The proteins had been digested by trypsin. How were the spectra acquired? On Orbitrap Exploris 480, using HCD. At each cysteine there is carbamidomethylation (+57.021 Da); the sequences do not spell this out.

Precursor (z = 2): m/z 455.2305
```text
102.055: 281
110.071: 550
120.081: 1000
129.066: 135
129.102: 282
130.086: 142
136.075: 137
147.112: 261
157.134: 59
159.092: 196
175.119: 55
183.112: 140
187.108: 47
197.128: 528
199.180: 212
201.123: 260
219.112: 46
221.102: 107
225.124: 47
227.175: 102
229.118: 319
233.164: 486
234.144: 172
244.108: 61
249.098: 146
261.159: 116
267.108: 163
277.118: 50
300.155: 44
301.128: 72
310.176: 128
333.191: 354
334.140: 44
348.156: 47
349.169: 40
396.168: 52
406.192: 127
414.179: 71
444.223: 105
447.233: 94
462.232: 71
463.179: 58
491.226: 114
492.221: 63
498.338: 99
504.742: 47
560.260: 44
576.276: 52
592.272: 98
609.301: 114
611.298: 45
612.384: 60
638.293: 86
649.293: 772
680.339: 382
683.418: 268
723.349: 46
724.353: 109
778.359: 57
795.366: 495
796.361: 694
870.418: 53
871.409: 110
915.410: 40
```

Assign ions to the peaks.
y1 +K: 147.11
y2 +S: 234.14
y3 +D: 349.17
y4 +G: 406.19
y5 +W: 592.27
y6 +G: 649.29
y7 +F: 796.36
b2 +IF: 261.16
y1-H2O: 129.10
y1-NH3: 130.09
a2: 233.16
internal GWG: 301.13
imm(F): 120.08
imm(W): 159.09

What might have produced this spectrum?
IFGWGDSK 90%
Likely interfering peptide: LDAFEWK [z=2] - b2 229.12, b3 300.16, y2 333.19, y3 462.23, y4 609.30, y5 680.34, y6 795.37